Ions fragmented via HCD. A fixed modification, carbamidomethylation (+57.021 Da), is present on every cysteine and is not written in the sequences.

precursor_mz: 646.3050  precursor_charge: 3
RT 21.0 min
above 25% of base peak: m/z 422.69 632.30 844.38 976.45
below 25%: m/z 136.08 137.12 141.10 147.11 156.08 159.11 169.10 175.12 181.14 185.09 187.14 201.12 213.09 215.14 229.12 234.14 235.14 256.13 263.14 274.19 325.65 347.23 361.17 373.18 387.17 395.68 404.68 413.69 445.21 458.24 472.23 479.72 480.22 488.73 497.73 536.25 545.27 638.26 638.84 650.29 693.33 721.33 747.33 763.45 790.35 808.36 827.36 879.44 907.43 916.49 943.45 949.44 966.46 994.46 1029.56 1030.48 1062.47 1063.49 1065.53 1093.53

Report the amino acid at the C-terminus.
That is arginine (R).

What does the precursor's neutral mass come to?
Take the m/z, subtract 1.00728, multiply what remains by 3, and you get 1935.893 Da.

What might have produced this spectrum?
RTDYNASVSVPDSSGPER - secure, 99%

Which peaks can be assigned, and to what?
175.12 -> y1, 458.24 -> y4, 545.27 -> y5, 632.30 -> y6, 747.33 -> y7, 844.38 -> y8, 422.69 -> y8++, 943.45 -> y9, 472.23 -> y9++, 1030.48 -> y10, 373.18 -> b3, 536.25 -> b4, 650.29 -> b5, 325.65 -> b5++, 721.33 -> b6, 361.17 -> b6++, 808.36 -> b7, 404.68 -> b7++, 907.43 -> b8, 994.46 -> b9, 497.73 -> b9++, 1093.53 -> b10, 413.69 -> y8-H2O++, 790.35 -> b7-H2O, 395.68 -> b7-H2O++, 445.21 -> b8-H2O++, 976.45 -> b9-H2O, 488.73 -> b9-H2O++, 693.33 -> a6, 879.44 -> a8, 966.46 -> a9, 1065.53 -> a10, 185.09 -> internal-PD-CO, 213.09 -> internal-PD, 136.08 -> Imm-Y